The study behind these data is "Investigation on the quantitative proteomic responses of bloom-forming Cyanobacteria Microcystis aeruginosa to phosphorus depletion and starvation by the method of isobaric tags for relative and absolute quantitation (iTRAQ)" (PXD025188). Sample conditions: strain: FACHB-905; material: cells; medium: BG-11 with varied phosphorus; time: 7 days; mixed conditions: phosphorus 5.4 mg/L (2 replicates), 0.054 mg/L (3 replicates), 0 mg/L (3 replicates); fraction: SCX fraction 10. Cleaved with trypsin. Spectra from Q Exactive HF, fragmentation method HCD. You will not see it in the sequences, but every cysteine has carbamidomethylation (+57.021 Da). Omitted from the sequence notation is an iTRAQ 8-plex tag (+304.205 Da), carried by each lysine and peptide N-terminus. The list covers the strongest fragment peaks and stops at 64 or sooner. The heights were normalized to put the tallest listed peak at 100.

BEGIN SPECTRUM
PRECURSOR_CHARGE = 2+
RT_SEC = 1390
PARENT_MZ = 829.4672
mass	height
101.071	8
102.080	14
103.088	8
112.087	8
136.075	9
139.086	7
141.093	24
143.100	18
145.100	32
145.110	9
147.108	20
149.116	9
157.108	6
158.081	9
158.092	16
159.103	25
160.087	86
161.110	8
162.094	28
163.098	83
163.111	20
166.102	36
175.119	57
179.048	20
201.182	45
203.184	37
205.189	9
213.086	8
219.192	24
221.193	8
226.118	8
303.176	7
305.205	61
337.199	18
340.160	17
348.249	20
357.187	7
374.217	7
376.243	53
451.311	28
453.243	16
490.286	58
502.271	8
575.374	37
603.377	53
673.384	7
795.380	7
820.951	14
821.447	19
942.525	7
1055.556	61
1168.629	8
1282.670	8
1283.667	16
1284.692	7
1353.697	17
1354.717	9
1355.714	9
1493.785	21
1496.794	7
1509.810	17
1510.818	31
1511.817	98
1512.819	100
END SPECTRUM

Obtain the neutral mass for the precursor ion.
The m/z less the proton mass (1.00728), all multiplied by 2, is 1656.920 Da.

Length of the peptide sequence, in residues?
12 residues.

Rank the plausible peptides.
ANLPQNLTQAQR (confidence 0.99)

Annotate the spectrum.
175.119 = y1 +R, 303.176 = y2 +Q, 374.217 = y3 +A, 502.271 = y4 +Q, 1055.556 = y9, 1168.629 = y10 +L, 1282.670 = y11 +N, 376.243 = b1 +A, 490.286 = b2 +N, 603.377 = b3 +L, 942.525 = b6 +PQN, 157.108 = y1-H2O, 158.092 = y1-NH3, 357.187 = y3-NH3, 348.249 = a1, 575.374 = a3, 820.951 = precursor-NH3++, 340.160 = int(PQN), 453.243 = int(NLPQ), 101.071 = Q immonium, 112.087 = R-NH3 immonium, 821.447 = precursor-NH3++ iso1

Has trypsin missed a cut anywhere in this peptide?
None.

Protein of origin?
6-phosphogluconate dehydrogenase, decarboxylating (MAE_15220, B0JV10), residues 437 to 448.

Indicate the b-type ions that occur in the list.
b1, b2, b3 and b6.